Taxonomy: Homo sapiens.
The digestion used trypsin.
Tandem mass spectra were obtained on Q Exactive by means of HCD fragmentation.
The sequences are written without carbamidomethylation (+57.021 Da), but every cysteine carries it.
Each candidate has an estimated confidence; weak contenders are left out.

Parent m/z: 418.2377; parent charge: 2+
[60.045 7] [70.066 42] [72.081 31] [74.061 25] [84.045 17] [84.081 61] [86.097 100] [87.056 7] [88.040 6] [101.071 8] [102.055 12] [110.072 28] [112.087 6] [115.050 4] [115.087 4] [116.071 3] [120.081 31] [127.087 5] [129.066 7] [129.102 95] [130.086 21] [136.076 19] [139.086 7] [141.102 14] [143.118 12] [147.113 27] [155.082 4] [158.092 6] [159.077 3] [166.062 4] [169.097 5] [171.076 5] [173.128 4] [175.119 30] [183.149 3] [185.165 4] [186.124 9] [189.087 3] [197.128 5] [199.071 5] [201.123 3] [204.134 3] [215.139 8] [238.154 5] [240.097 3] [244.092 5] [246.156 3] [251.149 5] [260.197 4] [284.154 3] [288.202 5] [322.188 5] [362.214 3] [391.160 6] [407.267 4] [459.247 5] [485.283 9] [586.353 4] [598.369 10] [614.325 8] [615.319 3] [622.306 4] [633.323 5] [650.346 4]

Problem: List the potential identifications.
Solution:
  GKQDFLK: 98%

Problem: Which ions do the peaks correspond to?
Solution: 84.045 -> imm. Q-NH3, 84.081 -> imm. K-NH3, 86.097 -> imm. L/I, 88.040 -> imm. D, 101.071 -> imm. Q, 120.081 -> imm. F, 129.102 -> y1-H2O, 130.086 -> y1-NH3, 147.113 -> y1, 169.097 -> b2-NH3, 186.124 -> b2, 260.197 -> y2, 391.160 -> int QDF, 407.267 -> y3, 633.323 -> y5-NH3, 650.346 -> y5

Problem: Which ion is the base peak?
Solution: The signal at m/z 86.097 is annotated imm. L/I: the immonium ion of leucine or isoleucine.

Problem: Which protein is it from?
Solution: RANBP2-like and GRIP domain-containing protein 1 (RGPD1, P0DJD0), residues 356 to 362 (other genes whose proteins hold it: 6).

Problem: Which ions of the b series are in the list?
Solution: b2.